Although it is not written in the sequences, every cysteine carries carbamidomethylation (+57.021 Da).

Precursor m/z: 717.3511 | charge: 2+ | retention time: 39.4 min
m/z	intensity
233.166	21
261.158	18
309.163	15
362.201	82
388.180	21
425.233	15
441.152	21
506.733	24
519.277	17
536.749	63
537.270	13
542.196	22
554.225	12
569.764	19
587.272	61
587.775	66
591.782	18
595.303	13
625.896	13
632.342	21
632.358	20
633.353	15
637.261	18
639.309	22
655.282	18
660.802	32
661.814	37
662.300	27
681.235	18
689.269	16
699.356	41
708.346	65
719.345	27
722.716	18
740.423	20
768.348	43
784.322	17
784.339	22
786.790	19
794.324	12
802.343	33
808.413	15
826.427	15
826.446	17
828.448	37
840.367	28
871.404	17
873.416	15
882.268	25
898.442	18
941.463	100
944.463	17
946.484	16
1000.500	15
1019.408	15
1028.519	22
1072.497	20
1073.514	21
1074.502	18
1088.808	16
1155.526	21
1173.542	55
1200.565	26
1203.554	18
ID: LFTMN(deam)GHLLGDSK [0.99]
Modified residues: deamidation on N5 | Chemical formula: C63H100N16O20S | Monoisotopic mass: 1432.7021 Da | Share of listed intensity explained: 50% | Precursor neutral mass: 1432.688 Da
Marked peaks:
233.166	21	a2
261.158	18	b2
309.163	15	?
362.201	82	b3
388.180	21	y4-H2O
425.233	15	?
441.152	21	MN(deam)GH internal
506.733	24	?
519.277	17	y5
536.749	63	y10(2+)
537.270	13	?
542.196	22	?
554.225	12	?
569.764	19	?
587.272	61	y11(2+)
587.775	66	y11(2+) iso1
591.782	18	b11-H2O(2+)
595.303	13	?
625.896	13	?
632.342	21	?
632.358	20	y6
633.353	15	?
637.261	18	?
639.309	22	?
655.282	18	?
660.802	32	y12(2+)
661.814	37	?
662.300	27	?
681.235	18	?
689.269	16	?
699.356	41	?
708.346	65	parent-H2O(2+)
719.345	27	?
722.716	18	?
740.423	20	?
768.348	43	?
784.322	17	?
784.339	22	b7-H2O
786.790	19	?
794.324	12	?
802.343	33	b7
808.413	15	y8-H2O
826.427	15	?
826.446	17	y8
828.448	37	?
840.367	28	?
871.404	17	?
873.416	15	?
882.268	25	?
898.442	18	?
941.463	100	y9
944.463	17	?
946.484	16	?
1000.500	15	?
1019.408	15	?
1028.519	22	b9
1072.497	20	y10
1073.514	21	?
1074.502	18	?
1088.808	16	?
1155.526	21	y11-H2O
1173.542	55	y11
1200.565	26	b11
1203.554	18	?

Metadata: Sample details: organism: Macaca fascicularis; material: sperm. Protein cleavage by trypsin. Analysis was carried out on timsTOF Pro.